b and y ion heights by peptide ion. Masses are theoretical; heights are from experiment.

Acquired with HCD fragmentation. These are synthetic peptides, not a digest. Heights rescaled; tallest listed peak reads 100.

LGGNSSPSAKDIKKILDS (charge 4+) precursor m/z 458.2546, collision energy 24
(106.050, 3) y1
(171.113, 8) b2
(221.077, 1) y2
(228.134, 2) b3
(334.161, 1) y3
(342.177, 4) b4
(352.221, 1) y6++
(408.763, 60) y7++
(429.209, 7) b5
(438.926, 31) y12+++
(461.925, 1) b14+++
(467.936, 2) y13+++
(496.947, 3) y14+++
(507.746, 26) b11++
(516.241, 2) b6
(530.324, 1) y9++
(534.961, 5) y15+++
(537.314, 2) b16+++
(553.969, 22) y16+++
(564.288, 1) b12++
(565.843, 3) y10++
(572.976, 100) y17+++
(575.340, 3) y5
(575.656, 3) b17+++
(609.359, 11) y11++
(657.885, 99) y12++
(692.383, 1) b14++
(701.401, 6) y13++
(703.435, 2) y6
(744.917, 6) y14++
(748.925, 1) b15++
(801.938, 1) y15++
(816.519, 1) y7
(931.546, 1) y8

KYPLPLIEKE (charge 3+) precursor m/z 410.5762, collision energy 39
(148.060, 15) y1
(195.113, 6) b3++
(276.155, 100) y2
(292.166, 26) b2
(364.713, 3) y6++
(389.218, 30) b3
(405.198, 33) y3
(502.302, 71) b4
(518.282, 22) y4
(599.355, 4) b5
(631.366, 10) y5
(712.439, 2) b6
(728.419, 5) y6

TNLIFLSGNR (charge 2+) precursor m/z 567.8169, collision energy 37
(175.119, 9) y1
(216.098, 100) b2
(289.162, 1) y2
(329.182, 30) b3
(346.183, 6) y3
(347.188, 1) y6++
(433.215, 19) y4
(442.266, 1) b4
(517.293, 1) y9++
(546.299, 20) y5
(589.334, 1) b5
(693.368, 67) y6
(806.452, 29) y7
(919.536, 12) y8
(1033.579, 1) y9